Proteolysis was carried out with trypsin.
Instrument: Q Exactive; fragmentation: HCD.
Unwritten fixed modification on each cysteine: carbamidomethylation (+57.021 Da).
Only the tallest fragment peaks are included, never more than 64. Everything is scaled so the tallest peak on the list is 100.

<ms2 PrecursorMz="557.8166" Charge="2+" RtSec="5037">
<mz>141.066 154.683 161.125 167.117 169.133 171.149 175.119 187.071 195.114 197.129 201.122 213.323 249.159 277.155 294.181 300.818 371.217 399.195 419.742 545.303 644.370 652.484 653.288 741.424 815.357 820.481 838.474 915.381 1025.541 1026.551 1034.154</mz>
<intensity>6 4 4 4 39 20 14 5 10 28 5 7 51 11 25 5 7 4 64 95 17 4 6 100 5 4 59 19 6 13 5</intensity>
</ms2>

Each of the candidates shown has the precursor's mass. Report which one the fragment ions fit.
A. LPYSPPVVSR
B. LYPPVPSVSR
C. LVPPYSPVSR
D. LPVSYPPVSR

Candidate B. Count the b and y ions that match: 3 for A, 8 for B, 2 for C and 1 for D.

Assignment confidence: 0.99
Annotation:
  167.117 internal-PP-CO
  169.133 internal-PV-CO
  175.119 y1
  195.114 internal-PP
  197.129 internal-PV
  249.159 a2
  277.155 b2
  294.181 internal-PPV
  371.217 y7 2+
  419.742 y8 2+
  545.303 y5
  644.370 y6
  741.424 y7
  838.474 y8